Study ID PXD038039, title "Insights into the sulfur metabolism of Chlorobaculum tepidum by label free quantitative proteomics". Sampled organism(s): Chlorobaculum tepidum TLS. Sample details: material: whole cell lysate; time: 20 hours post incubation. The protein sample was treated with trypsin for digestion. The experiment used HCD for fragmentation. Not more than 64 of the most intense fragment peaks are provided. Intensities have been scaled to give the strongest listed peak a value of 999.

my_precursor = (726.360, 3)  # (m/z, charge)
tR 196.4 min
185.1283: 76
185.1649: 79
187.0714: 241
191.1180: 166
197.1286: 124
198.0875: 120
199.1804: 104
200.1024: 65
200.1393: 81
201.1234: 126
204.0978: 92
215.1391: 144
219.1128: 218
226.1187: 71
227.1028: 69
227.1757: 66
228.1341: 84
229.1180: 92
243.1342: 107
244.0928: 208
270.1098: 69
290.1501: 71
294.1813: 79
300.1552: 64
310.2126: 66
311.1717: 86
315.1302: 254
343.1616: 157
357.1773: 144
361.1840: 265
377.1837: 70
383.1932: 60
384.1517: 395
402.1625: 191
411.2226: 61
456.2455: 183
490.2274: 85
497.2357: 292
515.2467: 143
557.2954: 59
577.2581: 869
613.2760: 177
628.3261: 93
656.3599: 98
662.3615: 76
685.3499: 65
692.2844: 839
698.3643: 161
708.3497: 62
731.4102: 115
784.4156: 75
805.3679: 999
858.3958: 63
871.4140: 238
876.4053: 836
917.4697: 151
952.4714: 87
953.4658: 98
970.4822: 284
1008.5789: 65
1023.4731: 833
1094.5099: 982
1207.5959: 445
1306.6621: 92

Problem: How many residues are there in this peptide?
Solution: 20 residues long.

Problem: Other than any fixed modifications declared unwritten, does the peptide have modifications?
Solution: No, none to report.

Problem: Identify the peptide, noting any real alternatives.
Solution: DAQSILDQVIAFAIDSEGER [99%]

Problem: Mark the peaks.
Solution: 185.1283 -> int(IA), 187.0714 -> b2, 191.1180 -> int(AF-28), 199.1804 -> int(IL-28), 200.1024 -> int(AQ), 200.1393 -> int(QV-28), 201.1234 -> int(SI), 219.1128 -> int(AF), 227.1757 -> int(IL), 228.1341 -> int(QV), 229.1180 -> int(LD), 244.0928 -> int(DQ), 290.1501 -> int(AFA), 300.1552 -> int(AID), 315.1302 -> b3, 343.1616 -> int(DQV), 357.1773 -> int(LDQ), 361.1840 -> y3, 384.1517 -> b4-18, 402.1625 -> b4, 456.2455 -> int(LDQV), 490.2274 -> y4, 497.2357 -> b5-18, 515.2467 -> b5, 577.2581 -> y5, 628.3261 -> b6, 692.2844 -> y6, 805.3679 -> y7, 858.3958 -> y8-18, 871.4140 -> b8, 876.4053 -> y8, 952.4714 -> b9-18, 953.4658 -> b9-17, 970.4822 -> b9, 1023.4731 -> y9, 1094.5099 -> y10, 1207.5959 -> y11, 1306.6621 -> y12

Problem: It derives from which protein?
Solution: DNA polymerase III subunit gamma/tau (dnaZX, Q8KCT6), residues 224 to 243.

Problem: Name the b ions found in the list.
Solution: b2, b3, b4, b5, b6, b8 and b9.

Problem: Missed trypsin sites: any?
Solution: None.